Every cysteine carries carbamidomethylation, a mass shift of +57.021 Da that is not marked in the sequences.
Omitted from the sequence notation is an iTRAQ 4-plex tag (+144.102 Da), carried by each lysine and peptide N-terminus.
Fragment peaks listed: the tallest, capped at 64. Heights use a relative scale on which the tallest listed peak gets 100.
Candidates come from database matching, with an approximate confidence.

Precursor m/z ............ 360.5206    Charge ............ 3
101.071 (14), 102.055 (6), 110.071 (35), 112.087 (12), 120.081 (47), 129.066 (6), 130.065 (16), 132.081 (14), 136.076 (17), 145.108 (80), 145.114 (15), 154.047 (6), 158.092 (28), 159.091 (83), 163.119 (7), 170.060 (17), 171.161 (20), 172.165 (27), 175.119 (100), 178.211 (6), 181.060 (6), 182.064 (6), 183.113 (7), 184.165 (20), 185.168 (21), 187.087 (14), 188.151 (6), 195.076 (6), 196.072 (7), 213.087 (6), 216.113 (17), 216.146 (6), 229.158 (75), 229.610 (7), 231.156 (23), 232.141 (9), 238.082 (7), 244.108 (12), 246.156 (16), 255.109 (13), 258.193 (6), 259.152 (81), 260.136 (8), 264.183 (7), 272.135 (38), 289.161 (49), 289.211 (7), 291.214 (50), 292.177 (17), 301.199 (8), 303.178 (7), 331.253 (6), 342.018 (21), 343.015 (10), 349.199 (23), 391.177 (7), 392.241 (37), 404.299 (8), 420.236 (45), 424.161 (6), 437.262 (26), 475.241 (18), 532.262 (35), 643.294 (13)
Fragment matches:
175.119 → y1
289.161 → y2
475.241 → y3
532.262 → y4
292.177 → b1
349.199 → b2
420.236 → b3
158.092 → y1-NH3
272.135 → y2-NH3
229.610 → y3-NH3 2+
643.294 → y5-NH3
264.183 → a1
392.241 → a3
101.071 → imm. Q
112.087 → imm. R-NH3
120.081 → imm. F
159.091 → imm. W
145.108 → cleaved tag
Shortlist:
  FGAQGWNR 99%
Modifications: only the fixed ones
Molecular formula: C46[13C]3H70N15[15N]O12
Explained intensity: 48%
Protein: Dynein axonemal heavy chain 17 (Dnah17, Q69Z23)
Location: 4034-4041
Protein's organism: Mus musculus
Precursor neutral mass: 1078.540 Da
Order taken from the database: none

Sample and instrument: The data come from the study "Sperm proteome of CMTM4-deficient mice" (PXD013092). The sample analysed here came from Mus musculus. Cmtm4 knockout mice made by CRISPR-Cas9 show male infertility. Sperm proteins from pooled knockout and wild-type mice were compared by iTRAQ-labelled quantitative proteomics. Pooled sperm proteins reduced with DTT, alkylated with iodoacetamide, trypsin digested overnight, iTRAQ labelled; analysed on a Q Exactive. Conditions of this sample: material: sperm; itraq mix: Cmtm4 knockout and wild type. The proteins underwent trypsin digestion. The mass spectrometer was Q Exactive.